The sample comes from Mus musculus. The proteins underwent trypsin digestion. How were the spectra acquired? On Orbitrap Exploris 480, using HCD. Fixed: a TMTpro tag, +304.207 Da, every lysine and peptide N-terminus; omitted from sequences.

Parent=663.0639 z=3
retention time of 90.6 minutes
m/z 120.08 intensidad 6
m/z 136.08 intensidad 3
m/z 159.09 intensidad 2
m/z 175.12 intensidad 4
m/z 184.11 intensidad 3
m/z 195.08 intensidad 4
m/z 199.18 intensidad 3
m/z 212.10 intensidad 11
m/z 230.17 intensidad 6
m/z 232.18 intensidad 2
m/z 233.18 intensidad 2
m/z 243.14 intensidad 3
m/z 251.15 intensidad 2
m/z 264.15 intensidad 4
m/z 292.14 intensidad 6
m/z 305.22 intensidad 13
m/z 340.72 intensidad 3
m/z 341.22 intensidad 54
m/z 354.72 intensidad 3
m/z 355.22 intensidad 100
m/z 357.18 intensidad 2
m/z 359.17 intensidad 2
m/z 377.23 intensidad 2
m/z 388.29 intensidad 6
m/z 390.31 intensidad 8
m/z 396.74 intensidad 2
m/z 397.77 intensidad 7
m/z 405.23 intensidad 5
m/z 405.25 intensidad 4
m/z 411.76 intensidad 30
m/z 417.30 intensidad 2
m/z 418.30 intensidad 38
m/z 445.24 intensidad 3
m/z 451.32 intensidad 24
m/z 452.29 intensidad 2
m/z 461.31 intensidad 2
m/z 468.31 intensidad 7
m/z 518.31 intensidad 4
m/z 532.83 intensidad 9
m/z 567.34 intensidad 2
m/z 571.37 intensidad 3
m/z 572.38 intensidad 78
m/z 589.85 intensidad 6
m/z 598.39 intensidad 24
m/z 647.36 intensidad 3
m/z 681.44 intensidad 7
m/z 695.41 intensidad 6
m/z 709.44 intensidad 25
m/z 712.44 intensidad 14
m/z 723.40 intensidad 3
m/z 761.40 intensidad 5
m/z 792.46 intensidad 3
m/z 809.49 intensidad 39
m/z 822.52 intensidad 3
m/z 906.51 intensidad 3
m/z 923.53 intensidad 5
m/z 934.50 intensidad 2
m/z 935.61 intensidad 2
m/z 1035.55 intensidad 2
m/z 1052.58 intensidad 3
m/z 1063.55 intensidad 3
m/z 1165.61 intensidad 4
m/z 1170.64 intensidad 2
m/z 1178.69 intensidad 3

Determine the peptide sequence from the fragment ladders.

In neutral form, the 3+ precursor at m/z 663.0639 has a mass of 1986.170 Da.

Stepping through the y ions from the C-terminus, beginning from water plus a proton (19.018):
y1 451.32: +432.30 = K(+304.21)
y2 598.39: +147.07 = F
y3 712.44: +114.05 = N
y4 809.49: +97.05 = P
y5 923.53: +114.04 = N
y6 1052.58: +129.05 = E
Gap between the last y ion and the whole peptide (MH+): 934.60 = an unread stretch

b series, reading in from the N-terminus, initial value a proton (1.007):
b1 418.30: +417.29 = L/I with the terminal +304.21
b3 572.38: +154.08 = tentatively G + P, order unknown
b4 709.44: +137.06 = H
b5 822.52: +113.08 = L/I
b6 935.61: +113.09 = L/I
b8 1178.69: +243.08 = tentatively D + Q, or E + N, order unknown

The steps fix L[154.08]HLLENPNFK, where a mass stands for residues that they leave open. Any L could be I.

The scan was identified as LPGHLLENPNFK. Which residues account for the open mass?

The gap of 154.08 is PG, calculated 154.074.
The peptide's calculated mass is 1986.155 Da.

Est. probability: 99%
Annotation: 451.32 y1; 598.39 y2; 712.44 y3; 809.49 y4; 405.25 y4^2+; 923.53 y5; 1052.58 y6; 418.30 b1; 572.38 b3; 709.44 b4; 355.22 b4^2+; 822.52 b5; 411.76 b5^2+; 935.61 b6; 468.31 b6^2+; 532.83 b7^2+; 1178.69 b8; 589.85 b8^2+; 695.41 y3-17; 792.46 y4-17; 396.74 y4-17^2+; 906.51 y5-17; 1035.55 y6-17; 390.31 a1; 681.44 a4; 184.11 internal NP-28; 212.10 internal NP; 243.14 internal LE; 251.15 internal HL; 292.14 internal PGH; 357.18 internal LEN; 359.17 internal PNF; 405.23 internal PGHL; 518.31 internal PGHLL; 647.36 internal PGHLLE; 120.08 immonium F; 305.22 whole tag